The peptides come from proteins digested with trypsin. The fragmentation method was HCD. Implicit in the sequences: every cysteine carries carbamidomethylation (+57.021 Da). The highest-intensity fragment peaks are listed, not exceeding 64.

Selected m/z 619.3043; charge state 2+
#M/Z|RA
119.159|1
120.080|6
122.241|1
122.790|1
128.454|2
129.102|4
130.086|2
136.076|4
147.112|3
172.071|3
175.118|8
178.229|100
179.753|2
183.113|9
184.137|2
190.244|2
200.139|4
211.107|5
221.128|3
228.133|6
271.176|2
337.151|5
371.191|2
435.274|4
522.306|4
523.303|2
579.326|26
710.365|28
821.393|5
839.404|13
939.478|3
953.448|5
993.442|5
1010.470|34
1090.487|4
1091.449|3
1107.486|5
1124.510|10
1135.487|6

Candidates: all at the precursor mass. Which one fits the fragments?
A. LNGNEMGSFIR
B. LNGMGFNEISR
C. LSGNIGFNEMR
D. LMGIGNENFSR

A; LNGNEMGSFIR. The matched b and y ions number 10 for A, 5 for B, 2 for C and 2 for D.

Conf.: 99%
Annotated peaks:
immonium F	120.080
int. NG	172.071
y1	175.118
a2	200.139
b2-NH3	211.107
b2	228.133
y2-NH3	271.176
y3	435.274
y4	522.306
y5	579.326
y6	710.365
y7-H2O	821.393
y7	839.404
y8	953.448
y9-NH3	993.442
y9	1010.470
y10-NH3	1107.486
y10	1124.510